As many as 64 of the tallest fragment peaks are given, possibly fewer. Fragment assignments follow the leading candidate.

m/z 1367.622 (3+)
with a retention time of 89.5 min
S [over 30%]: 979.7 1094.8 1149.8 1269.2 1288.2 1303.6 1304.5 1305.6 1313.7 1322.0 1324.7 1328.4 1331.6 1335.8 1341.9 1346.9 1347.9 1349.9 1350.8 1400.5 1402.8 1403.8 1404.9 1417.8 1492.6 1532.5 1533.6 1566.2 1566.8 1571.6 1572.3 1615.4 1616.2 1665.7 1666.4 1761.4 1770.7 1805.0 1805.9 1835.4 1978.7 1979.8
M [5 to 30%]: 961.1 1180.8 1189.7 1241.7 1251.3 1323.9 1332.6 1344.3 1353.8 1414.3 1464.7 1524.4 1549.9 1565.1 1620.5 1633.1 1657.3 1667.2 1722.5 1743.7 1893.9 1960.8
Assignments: {"y10": 1189.7, "y11": 1303.6, "y12": 1402.8, "y17^2+": 961.1, "y31^2+": 1571.6, "y33^2+": 1665.7, "b16": 1533.6, "b19": 1805.0, "b31^2+": 1492.6, "b32^2+": 1549.9, "y11 iso1": 1304.5, "y12 iso1": 1403.8, "b19 iso1": 1805.9}
Best candidate: ITDSEILTSSGGDVTGSAISSSDAGNLYVNADYNYESAEK 0.90
Modified residues: none; Elemental formula: C172H266N44O72; Calculated monoisotopic mass: 4099.8506 Da; Intensity explained: 25%

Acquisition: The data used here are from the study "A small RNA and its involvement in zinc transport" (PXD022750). The sample was sourced from Haloferax volcanii. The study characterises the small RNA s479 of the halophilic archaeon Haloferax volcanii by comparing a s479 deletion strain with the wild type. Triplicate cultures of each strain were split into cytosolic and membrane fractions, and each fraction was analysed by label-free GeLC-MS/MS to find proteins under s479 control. Sample details: strain: H66; genotype: wild type; material: cells; extract: cytosolic fraction; medium: Hv-Ca medium with uracil; time: exponential phase (OD650 0.6-0.74). The enzyme used for digestion was trypsin. Measured on LTQ Orbitrap Velos (CID). Fragment m/z values are accurate only to about 0.5.